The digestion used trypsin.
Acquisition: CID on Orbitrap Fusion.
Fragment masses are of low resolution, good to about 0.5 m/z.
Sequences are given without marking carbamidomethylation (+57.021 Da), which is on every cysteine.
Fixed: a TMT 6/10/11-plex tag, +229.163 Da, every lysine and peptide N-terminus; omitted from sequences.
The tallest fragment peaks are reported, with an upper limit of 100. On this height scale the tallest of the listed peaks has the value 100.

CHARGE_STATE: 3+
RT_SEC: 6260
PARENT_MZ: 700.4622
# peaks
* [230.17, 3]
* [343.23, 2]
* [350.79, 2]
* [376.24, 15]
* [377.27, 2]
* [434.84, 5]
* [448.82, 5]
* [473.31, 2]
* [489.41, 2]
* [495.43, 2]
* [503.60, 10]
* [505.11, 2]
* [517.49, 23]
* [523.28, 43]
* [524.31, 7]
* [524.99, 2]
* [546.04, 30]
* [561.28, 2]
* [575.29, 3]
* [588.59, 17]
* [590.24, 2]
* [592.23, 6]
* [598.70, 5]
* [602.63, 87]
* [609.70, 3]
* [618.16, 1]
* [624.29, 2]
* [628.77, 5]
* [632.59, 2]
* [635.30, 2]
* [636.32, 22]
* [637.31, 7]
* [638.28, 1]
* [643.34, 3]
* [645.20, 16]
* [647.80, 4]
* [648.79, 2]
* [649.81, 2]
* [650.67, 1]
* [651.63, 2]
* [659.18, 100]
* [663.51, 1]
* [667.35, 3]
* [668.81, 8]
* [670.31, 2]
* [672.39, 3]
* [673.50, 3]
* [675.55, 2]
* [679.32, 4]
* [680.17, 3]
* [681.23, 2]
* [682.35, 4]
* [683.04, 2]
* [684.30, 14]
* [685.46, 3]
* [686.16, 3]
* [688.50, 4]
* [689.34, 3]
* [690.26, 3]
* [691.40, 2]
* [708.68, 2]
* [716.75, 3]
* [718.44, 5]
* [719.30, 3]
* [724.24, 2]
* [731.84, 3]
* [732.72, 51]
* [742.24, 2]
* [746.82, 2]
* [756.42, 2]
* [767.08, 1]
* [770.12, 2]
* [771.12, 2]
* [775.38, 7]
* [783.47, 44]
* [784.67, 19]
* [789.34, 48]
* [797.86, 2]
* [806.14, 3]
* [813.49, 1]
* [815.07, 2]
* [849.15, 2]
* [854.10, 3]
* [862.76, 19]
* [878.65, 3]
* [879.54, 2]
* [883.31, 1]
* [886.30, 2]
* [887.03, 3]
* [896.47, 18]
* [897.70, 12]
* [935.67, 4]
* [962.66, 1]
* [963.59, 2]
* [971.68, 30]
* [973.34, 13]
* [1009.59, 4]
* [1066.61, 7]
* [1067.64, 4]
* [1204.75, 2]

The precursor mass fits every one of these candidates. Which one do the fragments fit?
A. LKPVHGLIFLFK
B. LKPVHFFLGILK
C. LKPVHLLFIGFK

A, that is, LKPVHGLIFLFK.

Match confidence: 0.99
What each peak is: b1 343.23 | y1 376.24 | y1 M+1 377.27 | b5²⁺ 517.49 | y2 523.28 | y2 M+1 524.31 | b6²⁺ 546.04 | b7²⁺ or y8²⁺ 602.63 | y3 636.32 | y3 M+1 637.31 | b8²⁺ 659.18 | a2 672.39 | b9²⁺ 732.72 | y4 783.47 | y4 M+1 784.67 | b10²⁺ 789.34 | b11²⁺ 862.76 | y5 896.47 | y6 1009.59 | y7 1066.61 | y7 M+1 1067.64